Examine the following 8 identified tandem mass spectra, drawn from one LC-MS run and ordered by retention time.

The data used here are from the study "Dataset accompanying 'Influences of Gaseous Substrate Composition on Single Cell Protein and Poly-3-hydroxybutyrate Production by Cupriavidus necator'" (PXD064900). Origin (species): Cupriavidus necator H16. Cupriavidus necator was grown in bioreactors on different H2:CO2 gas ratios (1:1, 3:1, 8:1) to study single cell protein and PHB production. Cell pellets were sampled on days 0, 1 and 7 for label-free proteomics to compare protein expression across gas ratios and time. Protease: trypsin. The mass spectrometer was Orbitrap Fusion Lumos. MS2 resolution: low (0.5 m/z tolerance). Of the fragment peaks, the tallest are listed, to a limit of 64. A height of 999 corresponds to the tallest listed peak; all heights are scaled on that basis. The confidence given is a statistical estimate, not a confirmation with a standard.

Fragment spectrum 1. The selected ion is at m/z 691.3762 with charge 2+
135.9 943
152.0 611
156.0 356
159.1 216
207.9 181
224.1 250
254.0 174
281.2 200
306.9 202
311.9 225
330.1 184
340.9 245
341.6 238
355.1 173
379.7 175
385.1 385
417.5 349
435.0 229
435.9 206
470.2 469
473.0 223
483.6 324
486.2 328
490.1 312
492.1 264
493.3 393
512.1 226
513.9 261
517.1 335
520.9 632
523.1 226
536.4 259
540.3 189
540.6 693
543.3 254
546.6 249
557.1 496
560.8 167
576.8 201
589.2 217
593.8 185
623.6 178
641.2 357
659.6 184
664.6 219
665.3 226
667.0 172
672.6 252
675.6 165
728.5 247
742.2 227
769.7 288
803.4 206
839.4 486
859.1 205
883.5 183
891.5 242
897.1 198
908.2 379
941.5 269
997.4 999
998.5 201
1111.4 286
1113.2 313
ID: GTIITGPTPGRAPGS, 90%
Modified residues: none; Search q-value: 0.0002; Protein match: LPS export ABC transporter periplasmic protein LptC (lptC, Q0KEN1); Protein positions: 195-209
Identified fragments: 159.1 [b2] | 254.0 [b3-H2O] | 385.1 [b4] | 470.2 [y5-NH3] | 486.2 [b5] | 543.3 [b6] | 641.2 [y7] | 742.2 [y8] | 839.4 [y9] | 997.4 [y11] | 998.5 [y11 13C]

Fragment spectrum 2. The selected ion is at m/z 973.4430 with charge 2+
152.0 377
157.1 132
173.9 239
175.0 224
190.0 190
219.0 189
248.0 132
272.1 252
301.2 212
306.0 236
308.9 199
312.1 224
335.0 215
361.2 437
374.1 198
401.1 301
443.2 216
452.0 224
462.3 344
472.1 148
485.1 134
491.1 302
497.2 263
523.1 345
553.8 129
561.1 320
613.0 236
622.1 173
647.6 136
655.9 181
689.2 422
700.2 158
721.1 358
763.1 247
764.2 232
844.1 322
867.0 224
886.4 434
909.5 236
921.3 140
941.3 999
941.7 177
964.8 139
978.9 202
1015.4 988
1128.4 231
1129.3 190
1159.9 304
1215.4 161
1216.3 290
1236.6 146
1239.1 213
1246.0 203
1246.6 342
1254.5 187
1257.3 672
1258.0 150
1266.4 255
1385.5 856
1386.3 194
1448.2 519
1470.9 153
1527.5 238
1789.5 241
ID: M[Oxidation]AEAAAKELEADTSYSSR, 99%
Modified residues: oxidation on M1; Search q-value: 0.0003; Protein match: Ribonuclease E (cafA2, Q0K8K8); Protein positions: 502-519
Identified fragments: 157.1 [y1-H2O] | 175.0 [y1] | 219.0 [b2] | 401.1 [b4-H2O] | 472.1 [b5-H2O] | 561.1 [b6] | 689.2 [b7] | 700.2 [y6] | 886.4 [y8] | 1015.4 [y9] | 1128.4 [y10] | 1129.3 [y10 13C] | 1246.6 [b12] | 1257.3 [y11] | 1385.5 [y12] | 1527.5 [y14]

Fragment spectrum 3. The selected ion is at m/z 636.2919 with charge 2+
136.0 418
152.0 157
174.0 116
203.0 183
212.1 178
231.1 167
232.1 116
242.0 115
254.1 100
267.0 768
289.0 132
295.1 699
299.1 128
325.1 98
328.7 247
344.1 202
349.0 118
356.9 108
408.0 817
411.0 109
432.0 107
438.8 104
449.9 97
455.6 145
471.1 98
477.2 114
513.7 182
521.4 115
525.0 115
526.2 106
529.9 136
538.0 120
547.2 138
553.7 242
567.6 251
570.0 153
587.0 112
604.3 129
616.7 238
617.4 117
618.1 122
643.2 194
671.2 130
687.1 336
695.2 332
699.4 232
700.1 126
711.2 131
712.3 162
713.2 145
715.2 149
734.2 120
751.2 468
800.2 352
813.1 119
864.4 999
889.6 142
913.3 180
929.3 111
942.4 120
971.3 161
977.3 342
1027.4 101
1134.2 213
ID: M[Oxidation]FLIDM[Oxidation]EQGR, 90%
Modified residues: oxidation on M1 and oxidation on M6; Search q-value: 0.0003; Protein match: Glutamate synthase [NADPH] large chain (gltB1, Q0K672); Protein positions: 437-446
Identified fragments: 267.0 [a2] | 295.1 [b2] | 408.0 [b3] | 471.1 [y4-H2O] | 618.1 [b5-H2O or y5-H2O] | 751.2 [y6] | 864.4 [y7] | 977.3 [y8]

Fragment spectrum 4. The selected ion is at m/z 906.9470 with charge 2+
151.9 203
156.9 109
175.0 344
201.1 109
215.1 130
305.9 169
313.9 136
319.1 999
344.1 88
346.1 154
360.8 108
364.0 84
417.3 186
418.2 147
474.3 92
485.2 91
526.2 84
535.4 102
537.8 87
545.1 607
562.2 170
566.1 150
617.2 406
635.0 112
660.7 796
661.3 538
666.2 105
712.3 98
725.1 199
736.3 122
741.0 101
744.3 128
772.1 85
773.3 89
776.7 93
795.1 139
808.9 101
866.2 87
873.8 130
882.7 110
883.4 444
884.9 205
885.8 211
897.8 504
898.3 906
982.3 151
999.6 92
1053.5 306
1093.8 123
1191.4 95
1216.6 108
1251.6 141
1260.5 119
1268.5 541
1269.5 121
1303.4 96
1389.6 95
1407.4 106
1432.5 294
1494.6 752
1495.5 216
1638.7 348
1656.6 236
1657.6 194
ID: YSIESYAVQARPEGSR, 99%
Modified residues: none; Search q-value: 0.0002
Identified fragments: 156.9 [y1-H2O] | 175.0 [y1] | 319.1 [y3] | 346.1 [b3-H2O] | 364.0 [b3] | 545.1 [y5] | 562.2 [b5-H2O] | 617.2 [y11^2+] | 660.7 [y12^2+] | 725.1 [b6-H2O or y13^2+] | 883.4 [y8-NH3] | 898.3 [precursor-H2O^2+] | 999.6 [y9] | 1251.6 [b11-NH3] | 1268.5 [b11] | 1269.5 [b11 13C] | 1432.5 [y13-NH3] | 1494.6 [b13] | 1495.5 [b13 13C] | 1638.7 [b15]

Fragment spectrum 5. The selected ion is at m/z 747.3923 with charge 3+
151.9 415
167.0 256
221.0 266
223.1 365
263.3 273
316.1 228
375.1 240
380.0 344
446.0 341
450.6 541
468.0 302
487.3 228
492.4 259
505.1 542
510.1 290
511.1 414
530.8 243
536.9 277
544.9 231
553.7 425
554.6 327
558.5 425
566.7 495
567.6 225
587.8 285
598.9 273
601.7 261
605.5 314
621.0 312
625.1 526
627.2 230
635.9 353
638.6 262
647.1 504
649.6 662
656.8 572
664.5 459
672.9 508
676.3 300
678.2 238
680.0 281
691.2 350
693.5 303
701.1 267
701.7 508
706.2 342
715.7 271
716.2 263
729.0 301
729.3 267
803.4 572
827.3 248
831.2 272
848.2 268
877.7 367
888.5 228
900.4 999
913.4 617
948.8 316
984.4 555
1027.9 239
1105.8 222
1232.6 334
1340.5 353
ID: SGQAAAAQTLRDGLPGELESIR, 90%
Modified residues: none; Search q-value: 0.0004; Protein match: Uncharacterized protein (H16_A0992, Q0KCY6); Protein positions: 61-82
Identified fragments: 316.1 [a4] | 375.1 [y3] | 487.3 [y4-NH3] | 656.8 [y19^3+] | 729.3 [y6-NH3] | 803.4 [y7] | 877.7 [y16^2+] | 900.4 [y8] | 913.4 [y17^2+] | 948.8 [y18^2+] | 984.4 [y19^2+] | 1340.5 [b14]

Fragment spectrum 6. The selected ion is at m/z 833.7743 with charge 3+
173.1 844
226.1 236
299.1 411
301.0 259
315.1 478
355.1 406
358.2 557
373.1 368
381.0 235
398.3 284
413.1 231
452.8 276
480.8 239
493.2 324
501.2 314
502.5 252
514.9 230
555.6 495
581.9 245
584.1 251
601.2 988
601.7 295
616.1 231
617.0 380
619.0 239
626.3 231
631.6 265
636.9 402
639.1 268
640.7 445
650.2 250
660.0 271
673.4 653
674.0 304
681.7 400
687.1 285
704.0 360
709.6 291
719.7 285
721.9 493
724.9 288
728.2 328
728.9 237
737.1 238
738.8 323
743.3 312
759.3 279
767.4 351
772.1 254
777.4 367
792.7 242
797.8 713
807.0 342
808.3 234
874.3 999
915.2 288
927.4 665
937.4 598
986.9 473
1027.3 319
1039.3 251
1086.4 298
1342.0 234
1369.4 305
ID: TVNALEPFQKGDILVDGTSVGNPK, 90%
Modified residues: none; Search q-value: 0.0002; Protein match: ABC-type transporter, ATPase component: PAAT family (H16_A0475, Q0KEE6); Protein positions: 46-69
Identified fragments: 173.1 [a2] | 226.1 [y2-H2O] | 301.0 [y6^2+] | 315.1 [b3] | 358.2 [y3] | 398.3 [y4-NH3] | 601.2 [y6] | 759.3 [y8] | 767.4 [y22^3+] | 874.3 [y9] | 1086.4 [y11]

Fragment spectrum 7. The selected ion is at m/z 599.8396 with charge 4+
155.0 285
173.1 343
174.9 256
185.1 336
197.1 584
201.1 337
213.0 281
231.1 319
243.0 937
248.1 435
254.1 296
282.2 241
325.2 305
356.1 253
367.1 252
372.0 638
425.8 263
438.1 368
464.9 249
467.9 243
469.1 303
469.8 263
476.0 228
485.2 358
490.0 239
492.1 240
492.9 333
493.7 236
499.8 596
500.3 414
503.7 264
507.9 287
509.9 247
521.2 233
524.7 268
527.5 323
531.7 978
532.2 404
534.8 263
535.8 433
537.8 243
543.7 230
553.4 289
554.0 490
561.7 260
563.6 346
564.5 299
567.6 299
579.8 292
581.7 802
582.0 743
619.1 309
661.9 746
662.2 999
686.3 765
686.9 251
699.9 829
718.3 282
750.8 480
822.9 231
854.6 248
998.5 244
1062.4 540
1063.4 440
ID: EAVIEEIIKPVLPAEM[Oxidation]LKETK, 90%
Modified residues: oxidation on M16; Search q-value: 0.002; Protein match: S-adenosylmethionine synthase (metK, Q0KF39); Protein positions: 204-224
Identified fragments: 173.1 [a2] | 201.1 [b2] | 248.1 [y2] | 282.2 [b3-H2O] | 425.8 [y11^3+] | 561.7 [b10^2+] | 619.1 [y16^3+] | 662.2 [y17^3+] | 686.3 [y12^2+] | 699.9 [y18^3+] | 750.8 [y13^2+ or b20^3+] | 854.6 [y15-H2O^2+] | 1062.4 [y9] | 1063.4 [y9 13C]

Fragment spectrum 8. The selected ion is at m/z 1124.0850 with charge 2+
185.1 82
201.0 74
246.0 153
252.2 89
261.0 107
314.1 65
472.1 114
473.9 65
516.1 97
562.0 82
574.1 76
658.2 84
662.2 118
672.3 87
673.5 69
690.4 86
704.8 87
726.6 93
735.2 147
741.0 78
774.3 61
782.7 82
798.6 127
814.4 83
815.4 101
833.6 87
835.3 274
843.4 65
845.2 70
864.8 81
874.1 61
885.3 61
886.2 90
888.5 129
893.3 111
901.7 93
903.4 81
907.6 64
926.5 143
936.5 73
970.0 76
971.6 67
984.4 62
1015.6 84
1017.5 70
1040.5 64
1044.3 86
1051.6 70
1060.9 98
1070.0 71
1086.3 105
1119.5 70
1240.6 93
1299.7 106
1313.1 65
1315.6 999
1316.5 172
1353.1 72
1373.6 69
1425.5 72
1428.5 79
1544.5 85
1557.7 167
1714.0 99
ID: AESVFGVEIPVQGVPLYTDAR, 90%
Modified residues: none; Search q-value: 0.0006; Protein match: M20/M25/M40 family metallo-hydrolase (H16_A3588, Q0K5S5); Protein positions: 350-370
Identified fragments: 201.0 [b2] | 246.0 [y2] | 516.1 [b5-H2O] | 574.1 [b6-NH3] | 658.2 [y12^2+] | 662.2 [a7] | 672.3 [b7-H2O] | 690.4 [b7] | 835.3 [y7] | 971.6 [y18-H2O^2+] | 1119.5 [y10] | 1315.6 [y12] | 1316.5 [y12 13C] | 1428.5 [y13] | 1557.7 [y14] | 1714.0 [y16]